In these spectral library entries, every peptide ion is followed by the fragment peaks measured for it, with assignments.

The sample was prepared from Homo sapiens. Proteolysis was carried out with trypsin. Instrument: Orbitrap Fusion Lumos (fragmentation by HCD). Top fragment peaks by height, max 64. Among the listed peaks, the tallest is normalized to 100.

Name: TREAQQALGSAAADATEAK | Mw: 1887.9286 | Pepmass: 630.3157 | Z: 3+
"m/z","Height","Ion"
"175.1187","4",""
"178.2422","21",""
"198.0871","7","internal GSA-H2O"
"216.0977","4","internal GSA"
"218.1497","6","y2+"
"229.1181","5",""
"255.1086","6",""
"293.6505","6","b5++"
"302.1639","7",""
"349.1666","8","b6-NH3++"
"357.6800","22","b6++"
"370.6879","4",""
"375.6983","4",""
"384.1933","6","b7-H2O++"
"384.6851","9","b7-NH3++"
"393.1985","31","b7++"
"435.7428","4",""
"448.2402","8","y4+"
"449.7406","9","b8++"
"451.7143","5",""
"458.2357","4","b4+"
"478.2513","5","b9++"
"487.2328","4","y11-H2O++"
"512.7618","8","b10-H2O++"
"519.2770","14","y5+"
"548.2803","4","b11-H2O++"
"562.7773","42",""
"563.0281","4",""
"577.0328","4",""
"586.2939","19","b5+"
"594.2883","4",""
"626.3022","6",""
"634.3038","19","y6+"
"641.9740","9",""
"663.8325","26",""
"674.9968","5",""
"694.0041","56",""
"701.3569","4",""
"705.3409","35","y7+"
"714.3523","25","b6+"
"717.6827","54",""
"743.3864","4",""
"749.8564","26",""
"750.0338","100",""
"757.3948","7","a7+"
"769.0410","57",""
"776.3779","52","y8+"
"785.3893","66","b7+"
"792.0484","5",""
"798.0517","70",""
"807.3697","5",""
"847.4152","21","y9+"
"870.4785","6","a8+"
"884.4073","5",""
"898.4731","18","b8+"
"902.4211","7",""
"934.4467","19","y10+"
"955.4944","11","b9+"
"973.4573","12","y11-H2O+"
"991.4680","68","y11+"
"1024.5153","5","b10-H2O+"
"1042.4982","4",""
"1086.5417","5","y12-H2O+"
"1104.5520","14","y12+"
END
Estimated confidence: 99%

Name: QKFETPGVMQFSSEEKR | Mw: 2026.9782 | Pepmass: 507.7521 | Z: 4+
"m/z","Height","Ion"
"157.1335","52",""
"175.1188","39","y1+"
"178.2411","20",""
"185.1283","24",""
"187.1439","18",""
"199.1803","16",""
"201.1232","43",""
"230.0770","28",""
"239.1501","12","b2-H2O+"
"240.1341","17","b2-NH3+"
"242.1497","30",""
"254.1497","19","internal PGV"
"260.1061","31","internal MQ"
"262.1508","37",""
"303.2138","27","y2+"
"305.1818","14",""
"349.1506","16",""
"368.1852","20","y6++"
"380.7047","30",""
"385.1901","14","internal PGVM"
"393.7031","58",""
"432.2564","13","y3+"
"434.1993","30",""
"441.7193","33","y7++"
"465.5624","71","y12+++"
"496.7432","35","y8-H2O++"
"497.2358","49","y8-NH3++"
"505.7484","30","y8++"
"511.2509","13",""
"513.2487","20","internal PGVMQ"
"516.2451","14","b4-NH3+"
"553.7501","16",""
"561.2986","16","y4+"
"571.2686","73","y9++"
"581.2676","29",""
"599.2820","18",""
"616.3082","28","b5-H2O+"
"617.2923","13","b5-NH3+"
"620.8026","20","y10++"
"634.3185","13","b5+"
"635.2811","62",""
"638.2885","100",""
"648.3304","44","y5+"
"649.3132","49","y11++"
"651.2760","27",""
"659.3176","13",""
"660.3292","22",""
"675.3122","18",""
"697.8395","97","y12++"
"734.3491","46","b13++"
"735.3617","89","y6+"
"759.3771","25",""
"766.4169","14",""
"771.3671","14","b7-NH3+"
"772.4011","13",""
"773.4139","64",""
"785.3568","17",""
"786.3983","52",""
"788.3944","35","b7+"
"829.4115","21",""
"830.4143","91",""
"882.4302","98","y7+"
"1010.4882","33","y8+"
"1141.5283","25","y9+"
END
Estimated confidence: 99%